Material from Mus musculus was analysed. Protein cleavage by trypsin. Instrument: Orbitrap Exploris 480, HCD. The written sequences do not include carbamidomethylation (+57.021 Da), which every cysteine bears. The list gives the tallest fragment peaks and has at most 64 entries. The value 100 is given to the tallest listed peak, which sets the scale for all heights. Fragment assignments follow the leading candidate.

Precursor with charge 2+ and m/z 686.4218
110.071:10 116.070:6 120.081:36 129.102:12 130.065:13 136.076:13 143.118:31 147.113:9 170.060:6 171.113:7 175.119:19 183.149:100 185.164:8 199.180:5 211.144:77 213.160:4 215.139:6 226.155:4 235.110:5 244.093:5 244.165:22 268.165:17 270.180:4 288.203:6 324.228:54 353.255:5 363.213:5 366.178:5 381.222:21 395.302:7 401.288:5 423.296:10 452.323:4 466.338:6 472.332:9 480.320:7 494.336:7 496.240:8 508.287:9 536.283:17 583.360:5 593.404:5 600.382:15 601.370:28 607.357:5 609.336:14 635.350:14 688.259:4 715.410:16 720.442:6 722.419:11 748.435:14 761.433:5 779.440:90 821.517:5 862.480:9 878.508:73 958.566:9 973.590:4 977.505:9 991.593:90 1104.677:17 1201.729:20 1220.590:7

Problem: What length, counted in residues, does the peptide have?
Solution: Peptide length = 13 residues.

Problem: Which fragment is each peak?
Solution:
| m/z | ion |
|---|---|
| 147.113 | y1 |
| 244.165 | y2 |
| 381.222 | y3 |
| 609.336 | y5 |
| 722.419 | y6 |
| 779.440 | y7 |
| 878.508 | y8 |
| 991.593 | y9 |
| 1104.677 | y10 |
| 1201.729 | y11 |
| 601.370 | y11++ |
| 171.113 | b2 |
| 268.165 | b3 |
| 494.336 | b5 |
| 593.404 | b6 |
| 129.102 | y1-H2O |
| 226.155 | y2-H2O |
| 363.213 | y3-H2O |
| 761.433 | y7-H2O |
| 143.118 | a2 |
| 466.338 | a5 |
| 183.149 | int(IP-CO) |
| 185.164 | int(LV-CO) |
| 211.144 | int(IP) |
| 213.160 | int(LV) |
| 270.180 | int(LVG) |
| 324.228 | int(IPI) |
| 366.178 | int(LDH) |
| 423.296 | int(PILV) |
| 480.320 | int(PILVG) |
| 110.071 | Imm-H |

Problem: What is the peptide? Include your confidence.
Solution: GIPILVGLLDHPK (confidence 0.99)

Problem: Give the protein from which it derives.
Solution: Catenin delta-1 (Ctnnd1, P30999), residues 409 to 421; it is shared, with other genes numbering 2.

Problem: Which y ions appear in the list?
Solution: y1, y2, y3, y5, y6, y7, y8, y9, y10 and y11.

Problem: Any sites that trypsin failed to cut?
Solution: None present.